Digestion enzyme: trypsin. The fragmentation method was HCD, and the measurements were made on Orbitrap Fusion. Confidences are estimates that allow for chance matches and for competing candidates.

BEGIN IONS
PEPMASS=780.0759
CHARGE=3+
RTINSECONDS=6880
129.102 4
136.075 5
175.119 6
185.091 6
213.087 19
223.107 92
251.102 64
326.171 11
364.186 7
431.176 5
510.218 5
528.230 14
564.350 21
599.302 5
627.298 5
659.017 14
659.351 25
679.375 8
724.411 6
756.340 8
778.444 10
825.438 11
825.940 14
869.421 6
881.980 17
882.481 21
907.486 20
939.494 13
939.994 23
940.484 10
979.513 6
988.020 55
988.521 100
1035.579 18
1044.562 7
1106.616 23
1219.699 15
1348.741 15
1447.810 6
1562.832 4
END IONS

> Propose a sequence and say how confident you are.
SYLPDLSDVELAKEVDYLLR, 0.99

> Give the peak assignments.
y17++ isotope at 988.521, a2+ at 223.107, b2+ at 251.102, y17++ at 988.020, y17+++ isotope at 659.351, y16++ isotope at 939.994, y9+ at 1106.616, y4+ at 564.350, y15++ isotope at 882.481, y7+ at 907.486, int(PD) at 213.087, y8+ at 1035.579, y15++ at 881.980, y10+ at 1219.699, y11+ at 1348.741, int(PDLSD) at 528.230, y17+++ at 659.017, y14++ isotope at 825.940, y16++ at 939.494, y14++ at 825.438, int(LPD) at 326.171, y6+ at 778.444, y5+ at 679.375, b3+ at 364.186, y18++ at 1044.562, y12+ at 1447.810, y1+ at 175.119, y17-NH3++ at 979.513, y12++ at 724.411, int(PD-CO) at 185.091, int(DLSD) at 431.176, int(PDLSDV) at 627.298, imm. Y at 136.075, y13+ at 1562.832